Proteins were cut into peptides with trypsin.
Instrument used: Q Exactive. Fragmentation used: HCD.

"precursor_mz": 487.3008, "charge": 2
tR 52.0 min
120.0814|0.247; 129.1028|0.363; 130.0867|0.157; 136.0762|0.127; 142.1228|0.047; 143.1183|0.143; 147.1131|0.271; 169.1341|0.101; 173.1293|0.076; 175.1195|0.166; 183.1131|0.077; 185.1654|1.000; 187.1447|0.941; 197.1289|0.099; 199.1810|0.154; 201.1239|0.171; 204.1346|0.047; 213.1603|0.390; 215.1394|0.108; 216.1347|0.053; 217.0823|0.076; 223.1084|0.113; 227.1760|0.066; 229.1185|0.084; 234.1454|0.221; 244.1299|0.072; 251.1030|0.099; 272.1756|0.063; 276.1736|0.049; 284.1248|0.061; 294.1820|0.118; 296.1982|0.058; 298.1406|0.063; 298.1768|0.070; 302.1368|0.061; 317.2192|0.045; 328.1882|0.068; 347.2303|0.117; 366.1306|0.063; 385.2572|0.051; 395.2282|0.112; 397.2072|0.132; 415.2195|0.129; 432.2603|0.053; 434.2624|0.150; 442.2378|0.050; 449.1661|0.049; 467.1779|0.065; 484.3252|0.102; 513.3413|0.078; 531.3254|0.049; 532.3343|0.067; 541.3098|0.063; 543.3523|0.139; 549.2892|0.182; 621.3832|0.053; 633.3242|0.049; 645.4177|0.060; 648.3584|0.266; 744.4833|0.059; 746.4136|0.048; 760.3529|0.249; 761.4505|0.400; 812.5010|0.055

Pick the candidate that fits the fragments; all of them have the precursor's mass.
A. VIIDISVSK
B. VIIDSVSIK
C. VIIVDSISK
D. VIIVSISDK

Answer: C, VIIVDSISK. Matched b and y ions: 5 for A, 5 for B, 7 for C and 5 for D.

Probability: 99%
Interpreted peaks: 129.1028 (y1-H2O), 130.0867 (y1-NH3), 147.1131 (y1), 185.1654 (a2), 213.1603 (b2), 216.1347 (y2-H2O), 234.1454 (y2), 284.1248 (internal VDS-H2O), 302.1368 (internal VDS), 328.1882 (internal IVD), 347.2303 (y3), 415.2195 (internal IVDS), 434.2624 (y4), 549.2892 (y5), 648.3584 (y6)